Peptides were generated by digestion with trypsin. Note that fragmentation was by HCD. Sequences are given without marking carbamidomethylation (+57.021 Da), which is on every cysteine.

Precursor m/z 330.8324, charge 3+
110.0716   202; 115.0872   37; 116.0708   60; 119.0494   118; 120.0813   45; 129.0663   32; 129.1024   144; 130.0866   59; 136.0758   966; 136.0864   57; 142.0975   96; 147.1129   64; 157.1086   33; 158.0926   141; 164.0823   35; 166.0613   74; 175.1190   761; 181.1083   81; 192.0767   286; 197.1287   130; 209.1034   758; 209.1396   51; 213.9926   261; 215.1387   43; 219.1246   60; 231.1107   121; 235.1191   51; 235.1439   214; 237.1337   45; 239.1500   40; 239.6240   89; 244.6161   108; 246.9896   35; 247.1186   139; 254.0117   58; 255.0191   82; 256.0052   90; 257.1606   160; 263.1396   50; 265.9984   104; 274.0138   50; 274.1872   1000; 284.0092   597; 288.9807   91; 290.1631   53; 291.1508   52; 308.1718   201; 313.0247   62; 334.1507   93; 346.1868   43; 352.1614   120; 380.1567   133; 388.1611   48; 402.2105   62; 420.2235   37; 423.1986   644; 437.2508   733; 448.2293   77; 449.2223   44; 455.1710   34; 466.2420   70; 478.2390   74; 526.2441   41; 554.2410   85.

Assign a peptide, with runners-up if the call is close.
AHVDMYVR
Probability correct: 99%

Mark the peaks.
110.0716: imm. H
136.0758: imm. Y
157.1086: y1-H2O
158.0926: y1-NH3
175.1190: y1
181.1083: a2
209.1034: b2
209.1396: int. HV-CO
235.1439: int. YV-CO
237.1337: int. HV
257.1606: y2-NH3
263.1396: int. YV
274.1872: y2
290.1631: b3-H2O
308.1718: b3
352.1614: int. HVD
420.2235: y3-NH3
423.1986: b4
437.2508: y3
526.2441: a5
554.2410: b5

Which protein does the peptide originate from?
Transcriptional adapter 2-beta (TADA2B, Q86TJ2), residues 204 to 211.